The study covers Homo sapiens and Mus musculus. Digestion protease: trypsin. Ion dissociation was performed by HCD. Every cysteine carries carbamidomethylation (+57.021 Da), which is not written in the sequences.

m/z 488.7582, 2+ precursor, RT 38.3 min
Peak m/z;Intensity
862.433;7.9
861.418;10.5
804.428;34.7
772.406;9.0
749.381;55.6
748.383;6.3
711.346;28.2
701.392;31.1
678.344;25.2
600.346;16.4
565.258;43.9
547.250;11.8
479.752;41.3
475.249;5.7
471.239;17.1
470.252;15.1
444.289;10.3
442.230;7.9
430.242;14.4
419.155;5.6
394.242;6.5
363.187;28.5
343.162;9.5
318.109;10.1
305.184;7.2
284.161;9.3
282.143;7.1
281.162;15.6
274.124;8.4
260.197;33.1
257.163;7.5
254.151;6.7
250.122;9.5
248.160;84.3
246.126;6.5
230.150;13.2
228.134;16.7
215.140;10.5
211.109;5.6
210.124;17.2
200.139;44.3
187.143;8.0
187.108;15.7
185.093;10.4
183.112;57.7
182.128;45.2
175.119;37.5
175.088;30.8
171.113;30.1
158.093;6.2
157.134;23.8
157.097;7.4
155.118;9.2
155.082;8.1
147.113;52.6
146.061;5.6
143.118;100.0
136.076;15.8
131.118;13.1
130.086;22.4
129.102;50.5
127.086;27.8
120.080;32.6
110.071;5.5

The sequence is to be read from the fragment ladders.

The precursor ion (m/z 488.7582, charge 2+) has a neutral mass of 975.502 Da.

y ladder as read from the C-terminus, with water plus a proton (19.018) as the base:
y1 147.113: +128.095 = K
y2 248.160: +101.047 = T
y3 363.187: +115.027 = D
y(n) 565.258: +202.071 = a gap (could be A + M, or D + S, in either order)
y(n) 678.344: +113.086 = L/I
y(n) 749.381: +71.037 = A
Last y -> MH+ (whole peptide): 227.13 = a gap (could be A + R, or L/I + N, or Q + V, in either order)

So far the sequence reads <gap 227.13>AL<gap 202.071>DTK, with masses in place of the unread parts. I and L are not distinguished.

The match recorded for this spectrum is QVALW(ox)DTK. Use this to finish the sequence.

Gap 227.13 -> QV (227.127)
Gap 202.071 -> W(ox) (202.074)
Peptide mass: 975.503 Da (calculated).

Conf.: highly likely
Assigned peaks: 129.102 -> y(1)-H2O, 130.086 -> y(1)-NH3, 147.113 -> y(1), 200.139 -> a(2), 210.124 -> b(2)-H2O, 211.109 -> b(2)-NH3, 228.134 -> b(2), 230.150 -> y(2)-H2O, 248.160 -> y(2), 281.162 -> b(3)-H2O, 282.143 -> b(3)-NH3, 363.187 -> y(3), 394.242 -> b(4)-H2O, 419.155 -> internal W(ox)DT, 479.752 -> p-H2O(2+), 547.250 -> y(4)-H2O, 565.258 -> y(4), 678.344 -> y(5), 711.346 -> b(6)-H2O, 749.381 -> y(6)